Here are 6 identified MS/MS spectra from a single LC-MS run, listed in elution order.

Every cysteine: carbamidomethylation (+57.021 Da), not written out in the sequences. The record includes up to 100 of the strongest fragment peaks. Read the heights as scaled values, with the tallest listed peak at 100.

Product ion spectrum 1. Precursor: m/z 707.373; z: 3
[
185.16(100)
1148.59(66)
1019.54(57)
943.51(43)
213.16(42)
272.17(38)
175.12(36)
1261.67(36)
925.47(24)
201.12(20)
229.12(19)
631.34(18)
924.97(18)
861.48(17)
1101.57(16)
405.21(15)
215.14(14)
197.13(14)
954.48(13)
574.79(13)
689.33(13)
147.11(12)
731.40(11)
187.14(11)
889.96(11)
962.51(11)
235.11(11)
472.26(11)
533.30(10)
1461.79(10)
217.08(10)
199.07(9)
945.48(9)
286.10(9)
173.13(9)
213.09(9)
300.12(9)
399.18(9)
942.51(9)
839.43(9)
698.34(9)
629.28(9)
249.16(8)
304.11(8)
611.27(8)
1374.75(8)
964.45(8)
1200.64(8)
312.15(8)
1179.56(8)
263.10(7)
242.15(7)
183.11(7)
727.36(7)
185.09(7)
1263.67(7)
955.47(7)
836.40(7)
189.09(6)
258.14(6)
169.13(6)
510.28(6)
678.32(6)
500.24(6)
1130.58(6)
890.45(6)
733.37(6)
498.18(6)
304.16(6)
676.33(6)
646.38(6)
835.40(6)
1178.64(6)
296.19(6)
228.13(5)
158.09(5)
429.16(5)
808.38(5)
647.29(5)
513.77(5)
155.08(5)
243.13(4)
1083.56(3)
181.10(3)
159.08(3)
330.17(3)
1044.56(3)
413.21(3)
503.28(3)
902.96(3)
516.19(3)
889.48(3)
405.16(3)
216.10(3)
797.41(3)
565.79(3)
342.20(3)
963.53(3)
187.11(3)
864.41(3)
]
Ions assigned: 175.12: y1+ +R, 304.16: y2+ +E, 405.21: y3+ +T, 533.30: y4+ +K, 646.38: y5+ +L, 861.48: y7+ +SQ, 962.51: y8+ +T, 1019.54: y9+ +G, 510.28: y9++, 1148.59: y10+ +E, 574.79: y10++, 1261.67: y11+ +I, 631.34: y11++, 1374.75: y12+ +L, 1461.79: y13+ +S, 731.40: y13++, 839.43: y15++ +SE, 889.96: y16++ +T, 954.48: y17++ +E, 213.16: b2+ +IV, 342.20: b3+ +E, 1101.57: b10+, 158.09: y1-NH3+, 1130.58: y10-H2O+, 565.79: y10-H2O++, 945.48: y17-H2O++, 1083.56: b10-H2O+, 185.16: a2+, 159.08: internal GT, 173.13: internal SL-CO, 183.11: internal SL-H2O, 189.09: internal TS, 199.07: internal SE-H2O, 201.12: internal SL, 216.10: internal SQ, 217.08: internal SE, 229.12: internal VE, 242.15: internal QL, 286.10: internal SES-H2O, 304.11: internal SES, 312.15: internal VET-H2O, 330.17: internal VET, 405.16: internal TSES
Best candidate: IVETSESLIEGTSQLKTER
Estimated confidence: firm, 99%

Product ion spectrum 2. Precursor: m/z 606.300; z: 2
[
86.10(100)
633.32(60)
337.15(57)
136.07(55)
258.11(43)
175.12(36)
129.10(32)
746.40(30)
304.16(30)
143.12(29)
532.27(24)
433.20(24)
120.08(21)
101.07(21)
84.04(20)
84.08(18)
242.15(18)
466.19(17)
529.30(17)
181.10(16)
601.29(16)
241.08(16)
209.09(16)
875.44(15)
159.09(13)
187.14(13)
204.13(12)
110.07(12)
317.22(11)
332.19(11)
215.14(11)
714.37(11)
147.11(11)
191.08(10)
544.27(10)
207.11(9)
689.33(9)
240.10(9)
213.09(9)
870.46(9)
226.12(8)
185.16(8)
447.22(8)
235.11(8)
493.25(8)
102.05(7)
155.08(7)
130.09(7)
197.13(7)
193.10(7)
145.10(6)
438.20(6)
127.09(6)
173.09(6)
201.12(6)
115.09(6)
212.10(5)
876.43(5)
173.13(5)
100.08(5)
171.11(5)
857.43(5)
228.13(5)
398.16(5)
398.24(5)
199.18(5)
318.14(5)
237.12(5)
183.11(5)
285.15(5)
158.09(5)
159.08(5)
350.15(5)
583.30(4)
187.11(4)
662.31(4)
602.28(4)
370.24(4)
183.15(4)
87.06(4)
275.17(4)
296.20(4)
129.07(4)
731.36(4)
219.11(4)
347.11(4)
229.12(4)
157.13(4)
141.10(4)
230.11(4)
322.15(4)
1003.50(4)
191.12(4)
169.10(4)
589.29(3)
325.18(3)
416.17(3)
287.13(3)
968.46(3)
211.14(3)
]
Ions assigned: 175.12: y1+ +R, 304.16: y2+ +E, 433.20: y3+ +E, 532.27: y4+ +V, 633.32: y5+ +T, 746.40: y6+ +L, 875.44: y7+ +E, 1003.50: y8+ +Q, 209.09: b2+ +(-17.03)-QP, 337.15: b3+ +Q, 466.19: b4+ +E, 158.09: y1-NH3+, 287.13: y2-NH3+, 416.17: y3-NH3+, 857.43: y7-H2O+, 493.25: y8-H2O++, 191.08: b2-H2O+, 662.31: b6-H2O+, 84.04: a1+, 181.10: a2+, 438.20: a4+, 173.13: internal TV-CO, 183.11: internal TV-H2O, 187.14: internal LT-CO, 197.13: internal LT-H2O, 201.12: internal TV, 215.14: internal LT, 226.12: internal PQ, 229.12: internal VE, 230.11: internal QE-CO, 240.10: internal QE-H2O, 258.11: internal QE, 86.10: imm(L/I), 101.07: imm(Q), 102.05: imm(E)
Best candidate: (-17.03)-QPQELTVEER
Estimated confidence: firm, 99%

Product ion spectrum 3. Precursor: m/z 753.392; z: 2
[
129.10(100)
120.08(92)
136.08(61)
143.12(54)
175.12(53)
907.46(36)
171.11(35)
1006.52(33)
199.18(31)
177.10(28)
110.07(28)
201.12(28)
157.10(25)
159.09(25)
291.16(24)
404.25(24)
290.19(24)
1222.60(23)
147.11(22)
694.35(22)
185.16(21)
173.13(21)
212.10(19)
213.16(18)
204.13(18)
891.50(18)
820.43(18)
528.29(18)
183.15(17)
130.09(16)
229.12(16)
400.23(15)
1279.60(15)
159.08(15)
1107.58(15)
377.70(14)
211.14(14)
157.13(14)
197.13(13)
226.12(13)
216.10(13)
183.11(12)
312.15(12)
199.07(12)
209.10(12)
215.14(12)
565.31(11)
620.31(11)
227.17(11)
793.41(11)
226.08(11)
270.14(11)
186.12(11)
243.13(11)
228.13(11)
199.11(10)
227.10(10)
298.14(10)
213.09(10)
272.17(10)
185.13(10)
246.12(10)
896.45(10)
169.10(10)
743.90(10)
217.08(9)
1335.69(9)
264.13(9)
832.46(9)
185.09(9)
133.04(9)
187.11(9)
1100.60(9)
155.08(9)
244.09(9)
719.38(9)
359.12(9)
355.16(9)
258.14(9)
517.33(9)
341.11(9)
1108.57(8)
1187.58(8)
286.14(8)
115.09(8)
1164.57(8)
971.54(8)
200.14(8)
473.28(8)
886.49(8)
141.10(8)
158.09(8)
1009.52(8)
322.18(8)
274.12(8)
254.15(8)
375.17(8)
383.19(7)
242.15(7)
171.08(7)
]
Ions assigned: 175.12: y1+ +R, 272.17: y2+ +P, 620.31: y5+ +SFN, 719.38: y6+ +V, 820.43: y7+ +T, 1006.52: y8+ +W, 1164.57: y10+ +SA, 1279.60: y11+ +D, 227.17: b2+ +II, 158.09: y1-NH3+, 199.18: a2+, 120.08: imm(F), 159.09: imm(W)
Best candidate: IIDSAWTVSFNPR
Estimated confidence: firm, 99%

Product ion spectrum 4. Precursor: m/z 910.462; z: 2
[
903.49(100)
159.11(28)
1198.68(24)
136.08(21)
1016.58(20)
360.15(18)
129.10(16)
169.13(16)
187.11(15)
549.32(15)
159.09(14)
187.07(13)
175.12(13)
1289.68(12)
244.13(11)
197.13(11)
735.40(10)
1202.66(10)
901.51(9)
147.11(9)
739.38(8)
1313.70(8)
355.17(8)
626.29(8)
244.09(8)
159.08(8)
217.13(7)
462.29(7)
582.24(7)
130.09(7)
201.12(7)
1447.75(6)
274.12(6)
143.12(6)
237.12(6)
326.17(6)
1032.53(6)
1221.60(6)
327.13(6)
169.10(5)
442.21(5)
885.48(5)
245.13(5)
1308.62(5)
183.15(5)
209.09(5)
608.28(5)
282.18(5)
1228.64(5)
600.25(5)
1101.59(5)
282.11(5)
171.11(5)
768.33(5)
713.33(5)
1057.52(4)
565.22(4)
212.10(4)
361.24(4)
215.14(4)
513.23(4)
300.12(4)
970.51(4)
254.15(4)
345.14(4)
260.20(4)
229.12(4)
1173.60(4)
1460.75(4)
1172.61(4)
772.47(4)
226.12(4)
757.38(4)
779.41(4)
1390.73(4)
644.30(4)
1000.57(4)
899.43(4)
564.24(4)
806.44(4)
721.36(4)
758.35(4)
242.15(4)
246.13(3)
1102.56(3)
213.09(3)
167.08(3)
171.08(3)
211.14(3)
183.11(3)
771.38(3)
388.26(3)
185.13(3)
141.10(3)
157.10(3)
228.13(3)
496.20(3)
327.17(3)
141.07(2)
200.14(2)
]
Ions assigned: 147.11: y1+ +K, 260.20: y2+ +L, 361.24: y3+ +T, 462.29: y4+ +T, 549.32: y5+ +S, 735.40: y6+ +W, 806.44: y7+ +A, 903.49: y8+ +P, 1016.58: y9+ +I, 1202.66: y10+ +W, 1289.68: y11+ +S, 1390.73: y12+ +T, 1447.75: y13+ +G, 187.11: b2+ +SV, 244.13: b3+ +G, 129.10: y1-H2O+, 130.09: y1-NH3+, 885.48: y8-H2O+, 169.10: b2-H2O+, 226.12: b3-H2O+, 513.23: b6-H2O+, 600.25: b7-H2O+, 899.43: b9-H2O+, 159.11: a2+, 141.07: internal GT-H2O, 157.10: internal VG, 159.08: internal GT, 183.15: internal IP-CO, 187.07: internal GE, 197.13: internal TL-H2O, 211.14: internal IP, 215.14: internal TL, 244.09: internal GEG, 246.13: internal SW-CO, 274.12: internal SW, 282.18: internal IPA, 345.14: internal GEGT, 442.21: internal PAWS, 644.30: internal PAWSTT, 159.09: imm(W)
Best candidate: SVGEGTSWIPAWSTTLK
Estimated confidence: firm, 99%

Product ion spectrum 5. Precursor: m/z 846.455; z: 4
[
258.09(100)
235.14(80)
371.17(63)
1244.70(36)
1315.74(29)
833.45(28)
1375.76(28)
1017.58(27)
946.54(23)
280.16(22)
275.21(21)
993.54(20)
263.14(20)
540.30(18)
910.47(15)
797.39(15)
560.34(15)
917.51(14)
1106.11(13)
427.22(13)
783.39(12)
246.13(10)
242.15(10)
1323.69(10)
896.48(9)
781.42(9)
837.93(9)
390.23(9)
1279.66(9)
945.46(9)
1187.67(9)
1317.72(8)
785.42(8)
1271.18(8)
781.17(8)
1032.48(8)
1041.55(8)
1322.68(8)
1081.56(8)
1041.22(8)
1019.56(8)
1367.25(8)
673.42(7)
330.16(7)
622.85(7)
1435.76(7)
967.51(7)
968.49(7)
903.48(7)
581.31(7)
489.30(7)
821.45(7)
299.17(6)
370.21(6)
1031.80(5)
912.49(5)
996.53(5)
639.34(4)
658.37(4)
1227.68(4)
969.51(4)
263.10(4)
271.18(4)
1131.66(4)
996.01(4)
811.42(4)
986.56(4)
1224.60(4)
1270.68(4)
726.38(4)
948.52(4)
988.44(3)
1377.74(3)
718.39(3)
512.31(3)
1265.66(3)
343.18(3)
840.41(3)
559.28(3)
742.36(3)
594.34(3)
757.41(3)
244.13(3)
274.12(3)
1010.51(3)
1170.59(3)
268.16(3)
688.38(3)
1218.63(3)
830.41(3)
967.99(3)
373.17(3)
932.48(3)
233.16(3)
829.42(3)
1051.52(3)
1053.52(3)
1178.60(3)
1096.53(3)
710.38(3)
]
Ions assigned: 275.21: y2+ +KK, 390.23: y3+ +D, 489.30: y4+ +V, 560.34: y5+ +A, 673.42: y6+ +I, 833.45: y7+ +C, 946.54: y8+ +I, 1017.58: y9+ +A, 1187.67: y11+ +GL, 594.34: y11++, 1244.70: y12+ +G, 622.85: y12++, 1315.74: y13+ +A, 658.37: y13++, 993.54: y21++, 1106.11: y23++ +PK, 1270.68: y26++ +SEL, 1375.76: y28++ +PL, 917.51: y28+++, 263.14: b2+ +YV, 1227.68: y12-NH3+, 1367.25: y28-NH3++, 811.42: b15-NH3++, 235.14: a2+, 242.15: internal GIA, 244.13: internal DK, 246.13: internal CI-CO, 258.09: internal PC, 274.12: internal CI, 299.17: internal GIAG, 370.21: internal KPGS, 371.17: internal PCI, 427.22: internal PLSE, 540.30: internal PLSEL, 581.31: internal PCIPL, 1271.18: y26++ isotope
Best candidate: YVPCIPLSELPKPGSATSGIAGGLAICIAVDKK
Estimated confidence: firm, 99%

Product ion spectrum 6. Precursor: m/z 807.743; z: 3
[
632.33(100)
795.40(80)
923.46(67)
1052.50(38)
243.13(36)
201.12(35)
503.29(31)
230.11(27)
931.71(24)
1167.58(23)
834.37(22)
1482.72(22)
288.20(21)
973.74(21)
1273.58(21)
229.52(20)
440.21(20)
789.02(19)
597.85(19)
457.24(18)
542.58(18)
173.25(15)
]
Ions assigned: 288.20: y2+ +LR, 503.29: y4+ +SQ, 632.33: y5+ +E, 795.40: y6+ +Y, 923.46: y7+ +Q, 1052.50: y8+ +E, 1167.58: y20++, 457.24: b5+, 440.21: b5-NH3+, 201.12: internal SL, 243.13: internal LE
Best candidate: SGAQLLESLEVELEQYESQLR
Estimated confidence: good, 90%

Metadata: The material is from Phaeodactylum tricornutum. The study follows the in vivo localisation of fluorescently tagged iron starvation induced proteins in the diatom Phaeodactylum tricornutum under different iron sources and iron status. A global proteomic analysis compared iron-deficient cells with iron-deficient cells exposed to the siderophore-analogue gallium-desferrichrome (Ga(III)-DFCH) to identify cellular responses to siderophores. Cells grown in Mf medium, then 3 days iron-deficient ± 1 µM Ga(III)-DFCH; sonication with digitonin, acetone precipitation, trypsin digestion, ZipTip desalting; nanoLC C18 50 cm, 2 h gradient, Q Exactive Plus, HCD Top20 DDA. Conditions of this sample: material: cells. Digest: trypsin. Instrument = Q Exactive Plus.